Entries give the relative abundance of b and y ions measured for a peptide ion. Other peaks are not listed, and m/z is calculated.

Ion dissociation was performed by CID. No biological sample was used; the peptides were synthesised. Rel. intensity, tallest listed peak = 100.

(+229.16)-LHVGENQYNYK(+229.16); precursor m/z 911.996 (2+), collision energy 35
	343.2543:25 = b1+
	376.2757:27 = y1+
	472.7556:3 = y5++
	480.3132:46 = b2+
	504.2772:2 = b7++
	529.7770:2 = y6++
	539.3391:18 = y2+
	579.3816:33 = b3+
	585.8089:2 = b8++
	622.8091:1 = y8++
	636.4031:14 = b4+
	642.8303:28 = b9++
	653.3820:17 = y3+
	672.3433:1 = y9++
	724.3620:5 = b10++
	740.8727:50 = y10++
	765.4457:28 = b5+
	816.4453:22 = y4+
	879.4886:44 = b6+
	944.5039:11 = y5+
	1007.5472:12 = b7+
	1058.5469:33 = y6+
	1170.6105:16 = b8+
	1187.5895:8 = y7+
	1244.6108:100 = y8+
	1284.6534:11 = b9+
	1343.6793:37 = y9+
	1447.7168:13 = b10+
	1480.7382:22 = y10+

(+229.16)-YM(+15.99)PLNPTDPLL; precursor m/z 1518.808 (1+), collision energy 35
	540.2689:4 = b2+
	655.3661:1 = y6+
	750.4058:4 = b4+
	864.4487:16 = b5+
	979.5459:5 = y9+
	1062.5492:8 = b7+
	1126.5813:2 = y10+
	1177.5760:100 = b8+
	1387.7129:11 = b10+

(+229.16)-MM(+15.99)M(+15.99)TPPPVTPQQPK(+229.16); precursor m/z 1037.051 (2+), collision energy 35
	473.3285:54 = y2+
	659.3900:15 = y10++
	756.3292:31 = b4+
	826.4984:77 = y5+
	927.5461:23 = y6+
	1123.6672:8 = y8+
	1146.5559:15 = b8+
	1220.7201:15 = y9+
	1247.6035:31 = b9+
	1317.7728:100 = y10+
	1472.7148:8 = b11+
	1600.7734:15 = b12+

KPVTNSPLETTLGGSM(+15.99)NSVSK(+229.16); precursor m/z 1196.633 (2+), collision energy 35
	376.2757:39 = y1+
	426.2711:39 = b4+
	463.3078:47 = y2+
	534.2902:6 = b10++
	540.3140:2 = b5+
	562.3762:19 = y3+
	612.8264:11 = y10++
	627.3461:1 = b6+
	641.3561:74 = b12++
	649.4082:24 = y4+
	698.3776:5 = b14++
	713.8741:4 = y12++
	724.3988:1 = b7+
	763.4511:30 = y5+
	778.3954:2 = y13++
	815.4113:5 = b16++
	834.9374:5 = y14++
	837.4828:5 = b8+
	872.4327:1 = b17++
	910.4865:22 = y6+
	915.9487:14 = b18++
	926.9798:4 = y16++
	965.4830:2 = b19++
	966.5255:3 = b9+
	984.0013:2 = y17++
	997.5186:10 = y7+
	1008.9990:17 = b20++
	1034.5251:1 = y18++
	1054.5400:27 = y8+
	1067.5731:100 = b10+
	1111.5615:77 = y9+
	1132.5857:60 = y20++
	1168.6208:79 = b11+
	1224.6455:23 = y10+
	1281.7048:67 = b12+
	1325.6932:45 = y11+
	1338.7263:35 = b13+
	1395.7478:17 = b14+
	1482.7799:16 = b15+
	1629.8153:8 = b16+
	1743.8582:7 = b17+
	1830.8903:6 = b18+
	1929.9586:15 = b19+
	1966.9952:13 = y17+

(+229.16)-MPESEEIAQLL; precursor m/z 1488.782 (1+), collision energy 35
	587.3060:7 = b3+
	674.3381:3 = b4+
	803.3807:14 = b5+
	932.4233:49 = b6+
	1045.5073:51 = b7+
	1116.5444:49 = b8+
	1128.5782:11 = y10+
	1244.6030:100 = b9+
	1357.6871:90 = b10+

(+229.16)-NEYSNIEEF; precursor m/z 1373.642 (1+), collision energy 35
	473.2557:14 = b2+
	636.3190:18 = b3+
	723.3511:14 = b4+
	837.3940:63 = b5+
	950.4781:65 = b6+
	1079.5206:75 = b7+
	1208.5632:100 = b8+

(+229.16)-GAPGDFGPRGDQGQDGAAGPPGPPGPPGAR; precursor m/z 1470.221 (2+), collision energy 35
	627.3300:5 = b5+
	748.4100:3 = y8+
	902.4843:1 = y10+
	999.5370:7 = y11+
	1055.0146:2 = y23++
	1056.5585:5 = y12+
	1084.5737:3 = b9+
	1127.5956:2 = y13+
	1141.5952:1 = b10+
	1157.0596:96 = y25++
	1198.6327:2 = y14+
	1214.5731:1 = y26++
	1222.0830:1 = b25++
	1255.6542:100 = y15+
	1256.6221:66 = b11+
	1291.6102:3 = y28++
	1370.6812:3 = y16+
	1383.1650:7 = b29++
	1384.6807:3 = b12+
	1441.7021:1 = b13+

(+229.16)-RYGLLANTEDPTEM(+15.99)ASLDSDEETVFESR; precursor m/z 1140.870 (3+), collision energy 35
	386.2713:2 = b1+
	416.7657:2 = b5++
	452.2843:1 = b6++
	498.7353:3 = y8++
	509.3058:6 = b7++
	538.2620:7 = y4+
	559.8296:2 = b8++
	624.3509:6 = b9++
	637.3304:4 = y5+
	657.2782:2 = y11++
	681.8644:100 = b10++
	719.4402:3 = b4+
	738.3781:5 = y6+
	757.3363:1 = y13++
	832.5242:4 = b5+
	845.4359:16 = b13++
	866.3726:2 = y15++
	867.4207:6 = y7+
	903.5613:5 = b6+
	918.9536:9 = b14++
	954.4722:8 = b15++
	981.4177:3 = y17++
	996.4633:12 = y8+
	997.9882:5 = b16++
	1017.6043:7 = b7+
	1029.9441:4 = y18++
	1054.5302:10 = b17++
	1087.4575:8 = y19++
	1111.4902:20 = y9+
	1112.0437:23 = b18++
	1118.6520:36 = b8+
	1198.5222:19 = y10+
	1202.5027:2 = y21++
	1213.0731:8 = b20++
	1247.6946:8 = b9+
	1259.5242:1 = y22++
	1277.5945:7 = b21++
	1295.0427:1 = y23++
	1313.5492:17 = y11+
	1342.1157:6 = b22++
	1351.5847:2 = y24++
	1362.7214:27 = b10+
	1392.6396:2 = b23++
	1426.6333:9 = y12+
	1442.1738:6 = b24++
	1513.6653:9 = y13+
	1515.7080:5 = b25++
	1560.8219:1 = b12+
	1580.2292:10 = b26++
	1584.7024:5 = y14+
	1623.7454:4 = b27++
	1689.8645:1 = b13+
	1731.7378:4 = y15+
	1994.9691:4 = b16+

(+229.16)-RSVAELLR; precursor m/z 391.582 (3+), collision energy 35
	175.1190:55 = y1+
	193.6393:21 = b1++
	201.1472:7 = y3++
	237.1553:20 = b2++
	265.6685:1 = y4++
	286.6895:9 = b3++
	288.2030:20 = y2+
	301.1870:3 = y5++
	322.2081:21 = b4++
	350.7213:1 = y6++
	386.2713:26 = b1+
	401.2871:48 = y3+
	443.2714:100 = b6++
	473.3033:2 = b2+
	499.8134:67 = b7++
	530.3297:44 = y4+
	572.3718:2 = b3+
	601.3668:38 = y5+
	643.4089:1 = b4+
	700.4352:12 = y6+
	772.4515:7 = b5+
	787.4672:5 = y7+
	885.5355:13 = b6+

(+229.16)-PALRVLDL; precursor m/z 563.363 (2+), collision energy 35
	247.1288:2 = y2+
	334.2263:6 = b4++
	383.7605:3 = b5++
	398.2601:3 = b2+
	440.3025:10 = b6++
	497.8160:100 = b7++
	511.3441:4 = b3+
	615.3824:1 = y5+
	728.4665:2 = y6+
	766.5137:5 = b5+
	879.5977:1 = b6+

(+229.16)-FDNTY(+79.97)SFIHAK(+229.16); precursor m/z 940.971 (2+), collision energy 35
	376.2757:62 = y1+
	377.2386:38 = b1+
	447.3128:52 = y2+
	466.2818:1 = y6++
	492.2656:100 = b2+
	584.3718:76 = y3+
	587.7966:7 = y7++
	606.3085:12 = b3+
	638.3204:3 = y8++
	695.3419:2 = y9++
	697.4558:20 = y4+
	707.3562:11 = b4+
	717.8182:7 = b9++
	753.3368:17 = b10++
	844.5242:21 = y5+
	950.3858:4 = b5+
	1037.4178:2 = b6+
	1174.5859:16 = y7+
	1184.4863:19 = b7+
	1275.6337:18 = y8+
	1297.5703:49 = b8+
	1389.6765:66 = y9+
	1434.6293:38 = b9+
	1504.7035:10 = y10+
	1505.6664:28 = b10+

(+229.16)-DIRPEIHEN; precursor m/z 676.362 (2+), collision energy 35
	262.1034:1 = y2+
	345.1971:42 = b1+
	356.2212:1 = b4++
	399.1623:8 = y3+
	420.7425:9 = b5++
	447.7250:2 = y7++
	458.2812:3 = b2+
	477.2845:6 = b6++
	504.2671:4 = y8++
	512.2463:6 = y4+
	545.8140:70 = b7++
	610.3353:100 = b8++
	614.3823:14 = b3+
	641.2889:6 = y5+
	738.3417:9 = y6+
	840.4777:15 = b5+
	894.4428:4 = y7+
	953.5618:11 = b6+
	1007.5269:39 = y8+
	1090.6206:5 = b7+

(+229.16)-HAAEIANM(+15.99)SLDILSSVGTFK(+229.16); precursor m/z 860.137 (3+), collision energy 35
	376.2757:23 = y1+
	468.7587:2 = b7++
	523.3442:28 = y2+
	542.2764:5 = b8++
	585.7924:3 = b9++
	624.3918:30 = y3+
	638.3459:3 = b4+
	642.3344:13 = b10++
	681.4133:100 = y4+
	699.8479:64 = b11++
	751.4300:5 = b5+
	756.3899:67 = b12++
	780.4817:26 = y5+
	812.9319:79 = b13++
	822.4671:7 = b6+
	867.5137:11 = y6+
	899.9640:10 = b15++
	936.5101:11 = b7+
	949.4982:21 = b16++
	954.5458:25 = y7+
	978.0089:66 = b17++
	1028.5327:51 = b18++
	1067.6299:10 = y8+
	1083.5454:3 = b8+
	1102.0670:41 = b19++
	1283.6615:2 = b10+
	1295.7408:2 = y10+
	1511.7726:2 = b12+

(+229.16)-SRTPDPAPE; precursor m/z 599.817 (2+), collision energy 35
	245.1132:31 = y2+
	316.1503:1 = y3+
	393.7190:100 = b5++
	413.2031:12 = y4+
	442.2454:2 = b6++
	477.7639:9 = b7++
	526.2903:4 = b8++
	574.3510:1 = b3+
	786.4307:55 = b5+
	954.5206:13 = b7+